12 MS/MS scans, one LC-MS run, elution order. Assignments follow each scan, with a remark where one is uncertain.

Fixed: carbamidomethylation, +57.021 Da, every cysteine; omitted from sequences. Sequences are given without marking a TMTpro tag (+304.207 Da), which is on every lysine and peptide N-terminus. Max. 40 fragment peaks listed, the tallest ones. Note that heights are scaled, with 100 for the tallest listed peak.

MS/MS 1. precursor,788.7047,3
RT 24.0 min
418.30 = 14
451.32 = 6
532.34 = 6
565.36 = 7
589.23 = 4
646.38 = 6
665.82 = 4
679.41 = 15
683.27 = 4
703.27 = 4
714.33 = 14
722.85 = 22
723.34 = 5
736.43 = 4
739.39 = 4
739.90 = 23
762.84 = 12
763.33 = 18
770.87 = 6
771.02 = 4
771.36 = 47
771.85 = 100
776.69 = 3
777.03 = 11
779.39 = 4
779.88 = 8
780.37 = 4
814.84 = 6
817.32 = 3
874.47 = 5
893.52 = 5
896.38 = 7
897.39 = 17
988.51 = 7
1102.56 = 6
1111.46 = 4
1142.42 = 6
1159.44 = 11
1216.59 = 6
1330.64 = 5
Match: NDSSCNESTNNTGNNK
ID confidence: 90%
Runners-up: none
Formula: C79[13C]14H152N26[15N]4O39S; Share of listed intensity explained: 8%; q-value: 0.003; Observed mass: 2363.092 Da; Order not shown by the fragments: N1-E7, S8-T12
Fragment matches:
451.32 → y1
565.36 → y2
679.41 → y3
736.43 → y4
1111.46 → b7

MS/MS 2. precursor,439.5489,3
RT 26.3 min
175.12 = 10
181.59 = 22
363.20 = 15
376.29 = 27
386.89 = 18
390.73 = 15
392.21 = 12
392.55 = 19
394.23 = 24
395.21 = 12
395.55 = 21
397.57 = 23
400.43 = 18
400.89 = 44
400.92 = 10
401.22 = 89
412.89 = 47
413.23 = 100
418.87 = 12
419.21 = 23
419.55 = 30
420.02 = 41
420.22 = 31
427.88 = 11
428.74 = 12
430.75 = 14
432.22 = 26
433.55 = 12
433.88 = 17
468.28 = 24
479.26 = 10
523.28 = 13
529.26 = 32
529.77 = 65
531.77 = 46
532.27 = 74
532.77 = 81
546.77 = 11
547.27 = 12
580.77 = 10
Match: YYRS(ph)TSR
ID confidence: 90%
Runners-up: none
Formula: C48[13C]7H87N14[15N]2O19P; Share of listed intensity explained: 13%; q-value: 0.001; Observed mass: 1315.625 Da; Order not shown by the fragments: Y2-R3, T5-S6
Fragment matches:
175.12 → y1
363.20 → y3
394.23 → b3^2
428.74 → b4-98^2
432.22 → y4-98
433.55 → precursor-18^3
433.88 → precursor-17^3
468.28 → b1
479.26 → b5-98^2

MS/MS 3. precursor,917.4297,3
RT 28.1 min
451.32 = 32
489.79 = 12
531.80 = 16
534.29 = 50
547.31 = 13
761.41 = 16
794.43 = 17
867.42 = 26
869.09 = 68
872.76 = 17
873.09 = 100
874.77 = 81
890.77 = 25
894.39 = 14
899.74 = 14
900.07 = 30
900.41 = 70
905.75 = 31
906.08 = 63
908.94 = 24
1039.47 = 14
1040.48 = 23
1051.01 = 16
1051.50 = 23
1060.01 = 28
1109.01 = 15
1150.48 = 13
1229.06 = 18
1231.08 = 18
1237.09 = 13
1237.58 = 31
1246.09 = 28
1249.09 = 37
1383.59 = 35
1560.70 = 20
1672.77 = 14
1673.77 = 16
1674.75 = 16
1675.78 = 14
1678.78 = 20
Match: NDLNNNNNDNNNSSRS(ph)GAK
ID confidence: 35%
Runners-up: NDLNNNNNDNNNSS(ph)RSGAK [35%]; NDLNNNNNDNNNS(ph)SRSGAK [15%]
Same sequence; the site is what is uncertain.
Observed mass: 2749.267 Da
Fragment matches for the first candidate:
451.32 → y1
489.79 → y7-98^2
534.29 → b2
761.41 → b4
1060.01 → y17-98^2
1109.01 → y17^2
1150.48 → b18^2
1560.70 → b11
1674.75 → b12

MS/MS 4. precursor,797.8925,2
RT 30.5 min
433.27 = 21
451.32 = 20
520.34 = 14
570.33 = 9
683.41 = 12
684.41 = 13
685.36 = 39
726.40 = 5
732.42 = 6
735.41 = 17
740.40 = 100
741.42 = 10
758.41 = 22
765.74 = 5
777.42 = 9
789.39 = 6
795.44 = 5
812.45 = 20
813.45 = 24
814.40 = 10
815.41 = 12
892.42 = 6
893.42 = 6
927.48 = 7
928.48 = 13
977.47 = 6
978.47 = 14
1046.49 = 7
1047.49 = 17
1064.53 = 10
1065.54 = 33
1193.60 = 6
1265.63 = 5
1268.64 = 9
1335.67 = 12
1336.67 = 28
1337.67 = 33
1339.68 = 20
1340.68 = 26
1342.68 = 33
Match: QHDEYS(ph)K
ID confidence: 99%
Runners-up: none
Formula: C54[13C]14H106N13[15N]4O24P; Share of listed intensity explained: 28%; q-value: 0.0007; Observed mass: 1593.770 Da; Order not shown by the fragments: none
Fragment matches:
433.27 → b1
451.32 → y1
520.34 → y2-98
570.33 → b2
683.41 → y3-98
685.36 → b3
812.45 → y4-98
814.40 → b4
892.42 → y4-18
893.42 → y4-18 isotope
927.48 → y5-98
977.47 → b5
1046.49 → b6-98
1064.53 → y6-98

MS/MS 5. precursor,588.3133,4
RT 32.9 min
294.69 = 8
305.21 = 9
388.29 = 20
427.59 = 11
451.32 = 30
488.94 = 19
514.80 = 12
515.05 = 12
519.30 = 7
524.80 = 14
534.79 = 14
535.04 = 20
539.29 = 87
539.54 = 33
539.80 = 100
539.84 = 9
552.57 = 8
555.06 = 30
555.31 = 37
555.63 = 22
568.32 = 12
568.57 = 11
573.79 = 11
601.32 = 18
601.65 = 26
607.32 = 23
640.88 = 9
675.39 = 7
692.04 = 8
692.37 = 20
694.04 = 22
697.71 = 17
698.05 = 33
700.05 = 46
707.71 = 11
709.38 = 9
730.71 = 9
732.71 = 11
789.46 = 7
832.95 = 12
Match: ERKEES(ph)NSNHK
ID confidence: 85%
Runners-up: other [15%]
Formula: C77[13C]21H164N23[15N]6O34P; Share of listed intensity explained: 11%; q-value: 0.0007; Observed mass: 2349.224 Da; Order not shown by the fragments: E1-E5, S6-N7, S8-N9
Fragment matches:
294.69 → y2^2
305.21 → intact tag
427.59 → b5^3
451.32 → y1
640.88 → b5^2
675.39 → b6-98^2
789.46 → y4
832.95 → b9-98^2

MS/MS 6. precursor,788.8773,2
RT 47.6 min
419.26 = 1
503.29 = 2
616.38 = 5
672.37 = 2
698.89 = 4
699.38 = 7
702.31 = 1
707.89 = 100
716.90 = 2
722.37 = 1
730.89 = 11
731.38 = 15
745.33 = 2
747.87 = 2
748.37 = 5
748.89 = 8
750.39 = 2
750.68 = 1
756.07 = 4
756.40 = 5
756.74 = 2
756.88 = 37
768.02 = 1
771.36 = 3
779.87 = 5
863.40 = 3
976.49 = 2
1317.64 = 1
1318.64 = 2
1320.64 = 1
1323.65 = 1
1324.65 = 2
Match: NM(ox)NNS(ph)LNLTR
ID confidence: 90%
Runners-up: none
Formula: C54[13C]7H107N18[15N]2O24PS; Share of listed intensity explained: 23%; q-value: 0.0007; Observed mass: 1575.740 Da; Order not shown by the fragments: M2-S5, N7-R10
Fragment matches:
419.26 → b1
503.29 → y4
616.38 → y5
756.88 → precursor-64^2
779.87 → precursor-18^2
863.40 → b5-98
976.49 → b6-98

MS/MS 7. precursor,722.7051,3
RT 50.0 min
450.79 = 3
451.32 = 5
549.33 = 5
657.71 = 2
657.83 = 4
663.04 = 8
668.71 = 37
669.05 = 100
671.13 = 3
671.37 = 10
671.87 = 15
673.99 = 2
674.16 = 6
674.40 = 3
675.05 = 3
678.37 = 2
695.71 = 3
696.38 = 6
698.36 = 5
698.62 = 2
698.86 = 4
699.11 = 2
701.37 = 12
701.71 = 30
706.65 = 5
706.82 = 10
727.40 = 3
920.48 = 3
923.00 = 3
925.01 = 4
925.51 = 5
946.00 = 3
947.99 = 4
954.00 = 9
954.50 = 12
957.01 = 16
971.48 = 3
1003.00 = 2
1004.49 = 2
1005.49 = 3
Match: YKQS(ph)EDM(ox)EK
ID confidence: 90%
Runners-up: none
Formula: C72[13C]21H152N15[15N]6O32PS; Share of listed intensity explained: 24%; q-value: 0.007; Observed mass: 2165.093 Da; Order not shown by the fragments: Y1-K2, Q3-S4, E5-D6, M7-E8
Fragment matches:
450.79 → b2^2
451.32 → y1
549.33 → b4-98^2
671.37 → b6-98^2
671.87 → b6-98^2 isotope
701.37 → precursor-64^3
701.71 → precursor-64^3 isotope
727.40 → y3
971.48 → y5

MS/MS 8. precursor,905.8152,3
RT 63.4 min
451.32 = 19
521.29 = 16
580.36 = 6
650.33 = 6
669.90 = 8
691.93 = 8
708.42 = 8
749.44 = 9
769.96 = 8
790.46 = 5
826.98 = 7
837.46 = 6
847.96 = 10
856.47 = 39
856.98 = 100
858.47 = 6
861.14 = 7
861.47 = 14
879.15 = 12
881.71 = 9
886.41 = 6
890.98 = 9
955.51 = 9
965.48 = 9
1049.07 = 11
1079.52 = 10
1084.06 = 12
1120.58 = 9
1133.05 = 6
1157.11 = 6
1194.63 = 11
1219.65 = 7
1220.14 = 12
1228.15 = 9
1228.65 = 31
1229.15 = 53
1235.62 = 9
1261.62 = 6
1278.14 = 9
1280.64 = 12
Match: ETVGVTNDDS(ph)TTEVKK
ID confidence: 35%
Runners-up: ETVGVTNDDSTT(ph)EVKK [30%]; ETVGVTNDDST(ph)TEVKK [25%]
Same sequence; the site is what is uncertain.
Observed mass: 2714.424 Da
Fragment matches for the first candidate:
451.32 → y1
691.93 → y7-98^2
749.44 → y8-98^2
790.46 → b5
1120.58 → b8
1235.62 → b9

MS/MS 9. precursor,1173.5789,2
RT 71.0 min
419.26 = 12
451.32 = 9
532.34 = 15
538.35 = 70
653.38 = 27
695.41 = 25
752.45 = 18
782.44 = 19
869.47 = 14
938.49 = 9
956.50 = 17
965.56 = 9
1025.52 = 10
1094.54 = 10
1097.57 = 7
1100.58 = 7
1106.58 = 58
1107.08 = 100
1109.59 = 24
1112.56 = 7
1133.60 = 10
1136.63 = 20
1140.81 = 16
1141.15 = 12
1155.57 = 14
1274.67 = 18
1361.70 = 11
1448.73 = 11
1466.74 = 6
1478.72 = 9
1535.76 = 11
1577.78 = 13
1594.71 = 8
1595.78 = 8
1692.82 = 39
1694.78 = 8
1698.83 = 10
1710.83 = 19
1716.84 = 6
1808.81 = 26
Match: NIYSSSSS(ph)GNNVVDSK
ID confidence: 65%
Runners-up: NIYSSSS(ph)SGNNVVDSK [35%]
Same sequence; the site is what is uncertain.
Observed mass: 2345.143 Da
Fragment matches for the first candidate:
419.26 → b1
451.32 → y1
532.34 → b2
538.35 → y2
653.38 → y3
695.41 → b3
752.45 → y4
782.44 → b4
869.47 → b5
938.49 → b6-18
956.50 → b6
965.56 → y6
1025.52 → b7-18
1112.56 → b8-98
1136.63 → y8
1466.74 → y12-98
1594.71 → b12
1710.83 → b14-98
1716.84 → y14-98
1808.81 → b14

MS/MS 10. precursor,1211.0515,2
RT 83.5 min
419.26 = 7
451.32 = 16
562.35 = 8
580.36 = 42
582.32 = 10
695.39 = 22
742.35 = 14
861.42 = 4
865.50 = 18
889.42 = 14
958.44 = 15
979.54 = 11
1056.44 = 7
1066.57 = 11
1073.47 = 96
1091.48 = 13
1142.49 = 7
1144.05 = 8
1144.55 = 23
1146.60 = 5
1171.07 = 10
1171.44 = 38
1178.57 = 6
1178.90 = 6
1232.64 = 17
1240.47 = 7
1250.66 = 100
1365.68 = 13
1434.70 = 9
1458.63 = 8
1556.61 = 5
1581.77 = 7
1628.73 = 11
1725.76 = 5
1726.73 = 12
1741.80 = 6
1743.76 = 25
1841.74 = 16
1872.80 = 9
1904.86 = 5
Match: NYCFS(ph)DSPSNGIDEK
ID confidence: 98%
Runners-up: none
Formula: C88[13C]14H156N21[15N]4O38PS; Share of listed intensity explained: 87%; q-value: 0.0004; Observed mass: 2420.088 Da; Order not shown by the fragments: S7-P8, G11-I12
Fragment matches:
419.26 → b1
451.32 → y1
562.35 → y2-18
580.36 → y2
582.32 → b2
695.39 → y3
742.35 → b3
861.42 → a4
865.50 → y5
889.42 → b4
958.44 → b5-98
979.54 → y6
1066.57 → y7
1073.47 → b6-98
1146.60 → y8-17
1171.44 → b6
1232.64 → y9-18
1240.47 → b7-18
1250.66 → y9
1365.68 → y10
1434.70 → y11-98
1458.63 → b10-98
1556.61 → b10
1581.77 → y12-98
1628.73 → b12-98
1726.73 → b12
1741.80 → y13-98
1743.76 → b13-98
1841.74 → b13
1872.80 → b14-98
1904.86 → y14-98

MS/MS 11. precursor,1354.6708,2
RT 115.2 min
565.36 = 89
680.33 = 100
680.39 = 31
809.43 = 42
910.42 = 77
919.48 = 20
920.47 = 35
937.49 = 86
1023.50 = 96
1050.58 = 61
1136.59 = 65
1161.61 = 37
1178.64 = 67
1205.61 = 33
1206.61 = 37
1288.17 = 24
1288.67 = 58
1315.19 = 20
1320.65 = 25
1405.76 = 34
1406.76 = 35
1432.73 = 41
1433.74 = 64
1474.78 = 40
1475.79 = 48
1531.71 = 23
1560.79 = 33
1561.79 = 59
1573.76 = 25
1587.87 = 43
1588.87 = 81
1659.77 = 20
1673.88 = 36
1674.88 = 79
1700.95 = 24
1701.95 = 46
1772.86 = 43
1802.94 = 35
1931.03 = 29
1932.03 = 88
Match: MEDTELLS(ph)NIQIQEDNK
ID confidence: 99%
Runners-up: none
Formula: C99[13C]14H189N24[15N]4O43PS; Share of listed intensity explained: 76%; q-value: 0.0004; Observed mass: 2707.327 Da; Order not shown by the fragments: M1-D3, T4-E5, N9-I10, N16-K17
Fragment matches:
565.36 → y2
680.33 → b3
680.39 → y3
809.43 → y4
910.42 → b5
919.48 → y5-18
920.47 → y5-17
937.49 → y5
1023.50 → b6
1050.58 → y6
1136.59 → b7
1161.61 → y7-17
1178.64 → y7
1205.61 → b8-98
1206.61 → b8-98 isotope
1405.76 → y9
1406.76 → y9 isotope
1432.73 → b10-98
1433.74 → b10-98 isotope
1474.78 → y10-98
1475.79 → y10-98 isotope
1560.79 → b11-98
1561.79 → b11-98 isotope
1587.87 → y11-98
1588.87 → y11-98 isotope
1673.88 → b12-98
1700.95 → y12-98
1701.95 → y12-98 isotope

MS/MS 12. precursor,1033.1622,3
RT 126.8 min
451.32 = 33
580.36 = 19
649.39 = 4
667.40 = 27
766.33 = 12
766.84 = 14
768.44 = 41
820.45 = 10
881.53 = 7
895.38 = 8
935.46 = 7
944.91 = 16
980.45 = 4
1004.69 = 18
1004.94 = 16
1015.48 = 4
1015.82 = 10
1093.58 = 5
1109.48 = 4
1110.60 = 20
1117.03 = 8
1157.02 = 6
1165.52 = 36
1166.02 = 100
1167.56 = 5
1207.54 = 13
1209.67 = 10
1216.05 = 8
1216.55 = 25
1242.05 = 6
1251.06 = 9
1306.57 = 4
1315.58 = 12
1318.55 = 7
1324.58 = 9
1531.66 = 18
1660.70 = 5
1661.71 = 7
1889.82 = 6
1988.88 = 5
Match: NSNTVDS(ph)SENVEEVVDNLTSEK
ID confidence: 70%
Runners-up: NSNTVDSS(ph)ENVEEVVDNLTSEK [25%]
Same sequence; the site is what is uncertain.
Observed mass: 3096.465 Da
Fragment matches for the first candidate:
451.32 → y1
580.36 → y2
649.39 → y3-18
667.40 → y3
768.44 → y4
820.45 → b5
881.53 → y5
1093.58 → y7-17
1110.60 → y7
1209.67 → y8
1318.55 → b9
1531.66 → b11
1660.70 → b12
1661.71 → b12 isotope

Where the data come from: Source species: Plasmodium falciparum 3D7. Experimental condition: strain: 3D7; material: schizonts; treatment: compound 2 for 2 h then washout for 15 min; extract: phosphopeptides (SMOAC TiO2 and Fe-NTA), high pH reversed-phase fraction; tmt mix: PKG-GFP control, pkg T695A and pkg T695E lines (rapamycin treated), 3 biological x 2 technical replicates; fraction: 4. Cleaved with trypsin. Mass spectrometer: Orbitrap Eclipse. Fragmentation method: CID.